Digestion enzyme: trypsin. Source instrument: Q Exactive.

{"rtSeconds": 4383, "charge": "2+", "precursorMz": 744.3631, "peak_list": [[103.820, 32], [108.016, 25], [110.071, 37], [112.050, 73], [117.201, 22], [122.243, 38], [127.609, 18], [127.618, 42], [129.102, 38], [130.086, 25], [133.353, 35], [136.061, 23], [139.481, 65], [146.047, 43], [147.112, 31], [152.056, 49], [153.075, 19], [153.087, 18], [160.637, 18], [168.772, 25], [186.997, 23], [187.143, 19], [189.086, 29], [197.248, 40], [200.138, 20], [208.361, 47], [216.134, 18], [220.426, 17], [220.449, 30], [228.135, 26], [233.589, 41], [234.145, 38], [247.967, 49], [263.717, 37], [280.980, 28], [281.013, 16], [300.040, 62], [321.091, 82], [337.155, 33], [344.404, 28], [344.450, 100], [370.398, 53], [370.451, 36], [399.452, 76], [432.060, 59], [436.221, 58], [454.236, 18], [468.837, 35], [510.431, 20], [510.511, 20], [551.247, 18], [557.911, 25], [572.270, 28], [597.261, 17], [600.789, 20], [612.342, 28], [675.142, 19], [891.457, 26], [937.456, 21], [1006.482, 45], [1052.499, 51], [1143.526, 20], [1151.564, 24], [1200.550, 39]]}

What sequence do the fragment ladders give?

At charge 2+, a precursor m/z of 744.3631 gives a neutral mass of 1486.712 Da.

y fragments, read from the C-terminus, starting with one water and one proton (19.018):
y1 147.112: +128.094 = K
y2 234.145: +87.033 = S
y3 337.155: +103.010 = C
y4 436.221: +99.066 = V
y5 551.247: +115.026 = D
y 891.457: +340.210 = a gap of unknown composition
y 1006.482: +115.025 = D
y 1143.526: +137.044 = H
y 1200.550: +57.024 = G
Last y ion to MH+: 287.17 = a gap of unknown composition

b ladder (N-terminus first), start = proton (1.007):
b2 189.086: +188.079 = a gap that fits G + M, or S + T (order open)
b 597.261: +408.175 = a gap of unknown composition
b 1052.499: +455.238 = a gap of unknown composition
b 1151.564: +99.065 = V
Step from the final b ion to the whole peptide (MH+ - H2O): 318.14 = a gap of unknown composition

Given the precursor mass, the b ion at 189.086 and the y ion at 1200.550 break bonds that are 99.09 apart: V

Sequence with mass gaps: [gap 188.079]VGHD[gap 340.210]DVCSK.

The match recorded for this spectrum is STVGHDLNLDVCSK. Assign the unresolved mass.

188.079: ST, 188.080 by calculation
340.210: LNL, 340.211 by calculation
The whole peptide comes to 1486.709 Da, against 1486.712 measured.

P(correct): 99%
Assignments:
- 110.071: immonium H
- 129.102: y1-H2O
- 130.086: y1-NH3
- 147.112: y1
- 189.086: b2
- 216.134: y2-H2O
- 234.145: y2
- 337.155: y3
- 436.221: y4
- 551.247: y5
- 572.270: y10 2+
- 597.261: b6
- 600.789: y11 2+
- 891.457: y8
- 1006.482: y9
- 1052.499: b10
- 1143.526: y10
- 1151.564: b11
- 1200.550: y11